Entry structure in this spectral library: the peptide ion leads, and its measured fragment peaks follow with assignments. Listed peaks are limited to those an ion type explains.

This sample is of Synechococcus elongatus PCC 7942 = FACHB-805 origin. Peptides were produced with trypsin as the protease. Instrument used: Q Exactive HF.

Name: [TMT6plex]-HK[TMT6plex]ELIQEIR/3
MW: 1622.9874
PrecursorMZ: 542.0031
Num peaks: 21
110.072 53 imm H
112.087 10 imm R-NH3
157.109 3 y1-H2O
158.093 15 y1-NH3
175.119 58 y1
230.170 100 intact tag
271.177 7 y2-NH3
288.203 44 y2
339.234 3 a1
362.747 5 b2²⁺
367.229 10 b1
427.269 17 b3²⁺
483.811 17 b4²⁺
540.353 17 b5²⁺
545.305 4 y4
604.382 16 b6²⁺
629.391 5 y8²⁺
658.388 4 y5
668.904 15 b7²⁺
771.472 4 y6
900.515 4 y7
How sure: 0.99

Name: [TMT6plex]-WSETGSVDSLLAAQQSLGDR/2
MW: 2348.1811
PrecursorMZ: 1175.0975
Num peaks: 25
112.087 5 imm R-NH3
158.093 8 y1-NH3
175.119 42 y1
230.170 100 intact tag
388.255 9 a1
416.250 15 b1
503.280 5 b2
604.328 5 a3
632.325 12 b3
728.370 12 y14-NH3²⁺
733.373 6 b4
849.431 5 a6
874.435 6 y8
877.424 7 b6
945.474 9 y9
1058.558 5 y10
1091.521 15 b8
1166.088 7 prec-H2O²⁺
1178.555 6 b9
1258.676 23 y12
1291.639 6 b10
1404.723 5 b11
1616.828 5 y16
1717.864 5 y17
1933.951 6 y19
How sure: 0.99

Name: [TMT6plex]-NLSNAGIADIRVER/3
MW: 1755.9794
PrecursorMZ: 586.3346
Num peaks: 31
112.087 10 imm R-NH3
157.109 3 y1-H2O
158.093 10 y1-NH3
175.119 58 y1
230.170 72 intact tag
280.169 3 y4²⁺
287.135 3 y2-NH3
315.167 3 int(LSN)
316.219 3 a1
328.198 4 y5-NH3²⁺
336.711 100 y5²⁺
344.213 19 b1
403.230 8 y3
429.303 6 a2
457.297 14 b2
498.304 7 int(IRVE)
526.320 3 b3-H2O
542.305 8 y4-NH3
544.330 9 b3
655.390 10 y5-NH3
658.372 18 b4
672.416 5 y5
707.394 4 y13²⁺
729.410 8 b5
769.402 3 b6-NH3
770.414 6 y6-NH3
786.431 24 b6
841.453 13 y7-NH3
899.518 3 b7
1011.561 5 y9-NH3
1085.579 11 b9
How sure: 0.99

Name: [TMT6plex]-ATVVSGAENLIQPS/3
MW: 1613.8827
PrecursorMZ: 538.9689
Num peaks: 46
145.061 3 int(SG)
173.092 2 int(AE-CO)
185.092 4 y2-H2O
198.088 2 int(SGA-H2O)
199.181 3 int(LI-CO)
200.140 8 int(NL-CO)
201.087 8 int(AE)
203.103 100 y2
216.098 5 int(SGA)
226.082 11 int(EN-H2O)
226.119 2 int(QP)
227.176 2 int(LI)
228.135 6 int(NL)
230.170 14 intact tag
242.150 4 int(IQ)
244.093 11 int(EN)
258.109 3 int(GAE)
273.213 3 a1
301.208 9 b1
313.151 11 y3-H2O
314.135 2 y3-NH3
315.130 5 int(AEN)
339.166 4 int(ENL-H2O)
341.218 3 int(NLI)
345.141 4 int(SGAE)
357.177 5 int(ENL)
372.151 2 int(GAEN)
374.260 3 a2
384.245 4 b2-H2O
402.255 34 b2
473.329 16 a3
483.313 6 b3-H2O
501.323 72 b3
572.397 3 a4
600.392 39 b4
669.413 3 b5-H2O
687.424 13 b5
726.435 6 b6-H2O
744.445 26 b6
787.487 3 a7
815.483 17 b7
916.530 2 a8
944.525 15 b8
1030.574 2 a9
1058.568 14 b9
1171.654 2 b10
How sure: 0.99